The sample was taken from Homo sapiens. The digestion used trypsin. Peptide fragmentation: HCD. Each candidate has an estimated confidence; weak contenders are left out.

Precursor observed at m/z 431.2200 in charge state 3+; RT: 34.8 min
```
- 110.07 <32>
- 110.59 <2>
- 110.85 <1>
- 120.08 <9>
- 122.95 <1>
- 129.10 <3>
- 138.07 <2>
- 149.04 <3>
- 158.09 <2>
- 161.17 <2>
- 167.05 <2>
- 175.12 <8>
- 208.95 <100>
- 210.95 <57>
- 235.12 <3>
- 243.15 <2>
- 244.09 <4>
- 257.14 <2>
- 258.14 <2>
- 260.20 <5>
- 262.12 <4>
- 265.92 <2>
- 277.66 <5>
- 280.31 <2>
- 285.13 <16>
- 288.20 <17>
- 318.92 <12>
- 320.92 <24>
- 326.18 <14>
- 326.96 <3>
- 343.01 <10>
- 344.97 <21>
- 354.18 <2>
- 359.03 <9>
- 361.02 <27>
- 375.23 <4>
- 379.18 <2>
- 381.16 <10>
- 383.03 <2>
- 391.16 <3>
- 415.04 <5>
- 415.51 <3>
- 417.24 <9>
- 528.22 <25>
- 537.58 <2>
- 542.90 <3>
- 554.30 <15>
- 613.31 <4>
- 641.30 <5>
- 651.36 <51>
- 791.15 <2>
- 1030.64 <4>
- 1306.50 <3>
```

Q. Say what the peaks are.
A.
y_1 +R	175.12
y_2 +L	288.20
y_3 +E	417.24
y_4 +H	554.30
y_4++	277.66
y_5 +P	651.36
y_5++	326.18
b_2 +HF	285.13
b_4 +NE	528.22
b_5 +L	641.30
y_1-NH3	158.09
b_3-H2O	381.16
a_2	257.14
a_5	613.31
FNE internal	391.16
H immonium	110.07
F immonium	120.08

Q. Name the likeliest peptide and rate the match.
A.
- HFNELPHELR 99%

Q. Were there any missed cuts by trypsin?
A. Missed sites: 0.

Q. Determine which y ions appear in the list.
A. y1, y2, y3, y4 and y5.

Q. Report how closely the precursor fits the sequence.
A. With a calculated m/z of 431.2229, the error comes to -6.8 ppm.